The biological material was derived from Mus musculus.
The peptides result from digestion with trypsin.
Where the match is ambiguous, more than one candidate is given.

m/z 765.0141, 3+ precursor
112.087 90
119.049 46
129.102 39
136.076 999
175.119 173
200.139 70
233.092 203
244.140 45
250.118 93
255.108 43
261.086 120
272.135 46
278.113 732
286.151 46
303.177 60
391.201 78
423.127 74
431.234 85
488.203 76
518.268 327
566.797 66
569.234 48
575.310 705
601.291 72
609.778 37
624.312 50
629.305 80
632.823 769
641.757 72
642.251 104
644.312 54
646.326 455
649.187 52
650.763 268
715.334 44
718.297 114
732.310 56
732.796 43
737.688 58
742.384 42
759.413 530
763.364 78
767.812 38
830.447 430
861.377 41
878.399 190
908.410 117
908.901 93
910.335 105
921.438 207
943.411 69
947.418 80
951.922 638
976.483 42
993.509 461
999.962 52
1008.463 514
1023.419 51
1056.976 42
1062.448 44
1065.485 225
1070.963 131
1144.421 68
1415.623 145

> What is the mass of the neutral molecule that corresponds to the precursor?
The neutral mass is 2292.020 Da, from (m/z − 1.00728) × 3.

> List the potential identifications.
YNISREDC(triox)DRYALQSQQR
P(correct): 90%

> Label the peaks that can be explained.
y1 = 175.119 | y2 = 303.177 | y3 = 431.234 | y4 = 518.268 | y5 = 646.326 | y6 = 759.413 | y7 = 830.447 | y8 = 993.509 | y9 2+ = 575.310 | y10 2+ = 632.823 | y11 = 1415.623 | y14 2+ = 908.410 | y15 2+ = 951.922 | y16 2+ = 1008.463 | y17 2+ = 1065.485 | b2 = 278.113 | b3 = 391.201 | b7 = 878.399 | b9 = 1144.421 | b10 2+ = 650.763 | b12 2+ = 767.812 | y2-NH3 = 286.151 | y5-NH3 = 629.305 | y6-NH3 = 742.384 | y8-NH3 = 976.483 | y9-NH3 2+ = 566.797 | y10-NH3 2+ = 624.312 | y15-NH3 2+ = 943.411 | y17-NH3 2+ = 1056.976 | b2-NH3 = 261.086 | b7-NH3 = 861.377 | b10-H2O 2+ = 641.757 | b10-NH3 2+ = 642.251 | a2 = 250.118 | SR internal = 244.140 | DR internal = 272.135 | C(triox)DR internal = 423.127 | imm(R-NH3) = 112.087 | imm(Y) = 136.076